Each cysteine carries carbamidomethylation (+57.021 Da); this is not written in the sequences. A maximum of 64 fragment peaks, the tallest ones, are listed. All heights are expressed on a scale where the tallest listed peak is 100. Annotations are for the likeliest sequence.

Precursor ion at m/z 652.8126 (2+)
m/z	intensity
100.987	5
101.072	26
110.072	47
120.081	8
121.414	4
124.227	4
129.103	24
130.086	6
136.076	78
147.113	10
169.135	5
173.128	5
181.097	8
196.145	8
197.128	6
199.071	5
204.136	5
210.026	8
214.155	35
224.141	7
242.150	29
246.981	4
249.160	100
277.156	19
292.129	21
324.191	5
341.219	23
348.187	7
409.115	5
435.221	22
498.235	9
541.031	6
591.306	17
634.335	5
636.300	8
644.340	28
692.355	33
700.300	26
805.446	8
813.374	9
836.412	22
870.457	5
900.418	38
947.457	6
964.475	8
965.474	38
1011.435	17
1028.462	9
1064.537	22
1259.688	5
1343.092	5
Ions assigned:
m/z 147.113: y1 +K
m/z 498.235: y4 +M[Oxidation]GF
m/z 700.300: y6 +SD
m/z 813.374: y7 +L
m/z 900.418: y8 +S
m/z 1028.462: y9 +Q
m/z 277.156: b2 +IY
m/z 692.355: b6
m/z 1011.435: b9 +DM[Oxidation]G
m/z 129.103: y1-H2O
m/z 130.086: y1-NH3
m/z 636.300: y6-CH4SO
m/z 836.412: y8-CH4SO
m/z 964.475: y9-CH4SO
m/z 249.160: a2
m/z 292.129: internal YQ
m/z 101.072: imm Q
m/z 120.081: imm F
m/z 136.076: imm Y
Proposed peptide: IYQSLSDM[Oxidation]GFK
ID confidence: 0.99
Monoisotopic mass: 1303.6118 Da | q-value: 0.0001 | Observed mass: 1303.611 Da | Order not shown by the fragments: I1-Y2, M8-G9
Probably co-isolated: QLVCITGVSGSGK, 2+, precursor 653.35. Ions: b2 242.150, b3 341.219, y4 348.187, y5 435.221, y7 591.306, y11 1064.537

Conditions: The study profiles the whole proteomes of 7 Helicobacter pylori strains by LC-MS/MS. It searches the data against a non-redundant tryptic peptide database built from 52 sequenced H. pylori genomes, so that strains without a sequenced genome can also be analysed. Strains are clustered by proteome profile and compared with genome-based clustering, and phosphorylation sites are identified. Sample details: organism: Helicobacter pylori. Protease for the digest: trypsin.